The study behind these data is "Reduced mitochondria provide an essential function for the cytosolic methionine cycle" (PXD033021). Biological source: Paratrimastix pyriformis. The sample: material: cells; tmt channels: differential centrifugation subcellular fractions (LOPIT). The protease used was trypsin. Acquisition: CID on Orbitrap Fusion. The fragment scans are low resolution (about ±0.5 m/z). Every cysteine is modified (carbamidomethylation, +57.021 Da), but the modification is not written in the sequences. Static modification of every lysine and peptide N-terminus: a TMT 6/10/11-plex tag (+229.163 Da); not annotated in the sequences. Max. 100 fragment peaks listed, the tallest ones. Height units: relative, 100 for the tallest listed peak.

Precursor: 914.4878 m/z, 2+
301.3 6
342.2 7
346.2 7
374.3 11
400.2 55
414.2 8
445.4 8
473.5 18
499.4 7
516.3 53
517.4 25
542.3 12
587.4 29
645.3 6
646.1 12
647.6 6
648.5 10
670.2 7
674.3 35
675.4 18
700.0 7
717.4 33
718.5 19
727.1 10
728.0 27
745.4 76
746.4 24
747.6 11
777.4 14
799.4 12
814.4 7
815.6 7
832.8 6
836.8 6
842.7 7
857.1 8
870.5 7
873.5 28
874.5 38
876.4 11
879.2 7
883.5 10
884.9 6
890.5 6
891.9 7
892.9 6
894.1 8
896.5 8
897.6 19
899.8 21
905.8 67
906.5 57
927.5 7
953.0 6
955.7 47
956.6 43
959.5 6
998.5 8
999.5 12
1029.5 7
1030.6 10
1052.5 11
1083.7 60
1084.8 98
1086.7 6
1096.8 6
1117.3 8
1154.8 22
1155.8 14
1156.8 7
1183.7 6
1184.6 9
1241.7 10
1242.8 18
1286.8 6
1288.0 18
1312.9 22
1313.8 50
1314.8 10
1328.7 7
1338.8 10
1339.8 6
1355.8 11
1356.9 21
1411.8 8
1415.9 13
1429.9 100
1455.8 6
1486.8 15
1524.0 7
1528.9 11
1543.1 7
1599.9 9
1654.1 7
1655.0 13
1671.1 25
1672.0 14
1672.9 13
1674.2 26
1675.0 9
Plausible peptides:
1. GSVNSAPLPMEPIMR	high, 99%
Modified residues: only the fixed ones | Chemical formula: C76[13C]4H135N20[15N]O23S2 | Calculated mass: 1826.9586 Da | Explained intensity: 39% | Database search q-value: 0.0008 | From protein: Flavo-diiron protein FprA1 (PAPYR_9608, A0ABQ8UF57) | Neutral mass: 1826.961 Da | Cleavage: one end was not made by the enzyme
Assignments: 745.4 (b6) | 905.8 (p-18^2+) | 1083.7 (y9) | 516.3 (y4) | 955.7 (b8) | 674.3 (b5) | 717.4 (a6) | 587.4 (b4) | 873.5 (y7) | 728.0 (y13^2+) | 746.4 (b6 13C) | 1154.8 (y10) | 1312.9 (b11) | 473.5 (b3) | 675.4 (b5 13C) | 1155.8 (y10 13C) | 542.3 (y9^2+) | 1355.8 (y12) | 1052.5 (b9) | 374.3 (b2) | 1241.7 (y11) | 445.4 (a3) | 499.4 (y4-17) | 346.2 (a2) | 842.7 (b7) | 1654.1 (b14) | 814.4 (a7) | 1524.0 (y14-18) | 645.3 (y5) | 1183.7 (b10)